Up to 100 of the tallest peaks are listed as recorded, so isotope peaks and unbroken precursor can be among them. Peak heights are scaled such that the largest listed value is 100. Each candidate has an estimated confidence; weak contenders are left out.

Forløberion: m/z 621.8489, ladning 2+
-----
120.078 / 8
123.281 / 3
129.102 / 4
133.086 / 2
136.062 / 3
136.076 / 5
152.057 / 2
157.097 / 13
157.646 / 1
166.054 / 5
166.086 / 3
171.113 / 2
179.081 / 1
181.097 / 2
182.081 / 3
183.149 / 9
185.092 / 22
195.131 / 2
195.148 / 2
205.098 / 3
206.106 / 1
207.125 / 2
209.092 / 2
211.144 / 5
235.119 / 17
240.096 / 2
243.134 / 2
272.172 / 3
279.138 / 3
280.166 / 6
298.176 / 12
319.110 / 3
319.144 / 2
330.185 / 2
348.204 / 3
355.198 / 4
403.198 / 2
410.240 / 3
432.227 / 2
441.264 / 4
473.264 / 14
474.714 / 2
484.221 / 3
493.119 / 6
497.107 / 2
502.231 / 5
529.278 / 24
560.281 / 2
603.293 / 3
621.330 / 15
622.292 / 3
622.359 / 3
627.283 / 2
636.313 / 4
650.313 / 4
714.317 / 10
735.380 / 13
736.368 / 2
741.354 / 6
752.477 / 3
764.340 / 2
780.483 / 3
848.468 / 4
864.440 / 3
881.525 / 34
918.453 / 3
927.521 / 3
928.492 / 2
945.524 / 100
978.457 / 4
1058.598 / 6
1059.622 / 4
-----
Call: SPLPIVRSNLM[Oxidation] (99%)
Mods: oxidation on M11
Elemental formula: C54H95N15O16S
Share of listed intensity explained: 55%
Cleavages seen: 7 of 10
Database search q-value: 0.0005
From protein: Condensin complex subunit 1 (NCAPD2, Q15021)
Protein positions: 1066-1076
Species: Homo sapiens
Annotation:
ion	m/z
a2	157.097
y1	166.054
PL-CO internal	183.149
b2	185.092
PL internal	211.144
y2	279.138
b3-H2O	280.166
b3	298.176
y8-CH4SO 2+	441.264
y8 2+	473.264
y5	636.313
y6	735.380
y7	848.468
y8-CH4SO	881.525
y8-NH3	928.492
y8	945.524
y9	1058.598
b10-H2O	1059.622
Probable second peptide in the scan: SPLGM[Oxidation]PDPHLY, charge 2, m/z 621.80; its peaks: y1 182.081, b4 355.198, y3 432.227, b5 502.231, y4 529.278, b7 714.317, y6 741.354

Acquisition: The sample was taken from Homo sapiens. Conditions of this sample: strain: C1R.B*35:01; material: B-lymphoblastoid cells; genotype: transfected with HLA-B*35:01; treatment: uninfected; extract: HLA class I peptides immunopurified with W6/32 antibody; fraction: pool 4. Enzyme: none (no digestion step). MS/MS acquired on Q Exactive.